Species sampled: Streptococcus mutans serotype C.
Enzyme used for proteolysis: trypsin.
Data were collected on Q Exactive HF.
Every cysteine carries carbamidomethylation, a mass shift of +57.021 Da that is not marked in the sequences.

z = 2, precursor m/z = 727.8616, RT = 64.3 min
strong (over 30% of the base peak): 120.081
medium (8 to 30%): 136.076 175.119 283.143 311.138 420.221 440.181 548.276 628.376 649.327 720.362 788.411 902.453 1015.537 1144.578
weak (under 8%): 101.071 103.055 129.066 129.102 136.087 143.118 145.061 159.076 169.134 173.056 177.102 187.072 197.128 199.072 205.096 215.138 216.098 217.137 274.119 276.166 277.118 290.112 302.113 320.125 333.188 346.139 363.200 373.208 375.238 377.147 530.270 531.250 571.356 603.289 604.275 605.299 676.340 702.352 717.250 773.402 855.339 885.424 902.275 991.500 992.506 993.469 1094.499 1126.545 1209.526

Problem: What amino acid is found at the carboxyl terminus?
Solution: Residue: arginine (R).

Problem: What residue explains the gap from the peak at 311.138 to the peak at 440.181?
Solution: Taking the difference yields 129.043, in agreement with glutamate (E), residue mass 129.043.

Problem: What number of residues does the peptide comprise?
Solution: 12 residues in total.

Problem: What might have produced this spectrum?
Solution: YFEINCGPVVTR (prob. 99%)

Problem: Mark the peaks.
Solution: 120.08 = F immonium | 136.08 = Y immonium | 169.13 = int. PV-CO | 175.12 = y1 | 197.13 = int. PV | 276.17 = y2 | 277.12 = int. FE | 283.14 = a2 | 311.14 = b2 | 375.24 = y3 | 440.18 = b3 | 571.36 = y5 | 628.38 = y6 | 788.41 = y7 | 885.42 = y8-NH3 | 902.45 = y8 | 1015.54 = y9 | 1144.58 = y10

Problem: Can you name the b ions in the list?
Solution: b2 and b3.

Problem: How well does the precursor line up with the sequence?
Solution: Compared with the calculated m/z (727.8585), the error amounts to +4.3 ppm.

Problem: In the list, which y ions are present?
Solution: y1, y2, y3, y5, y6, y7, y8, y9 and y10.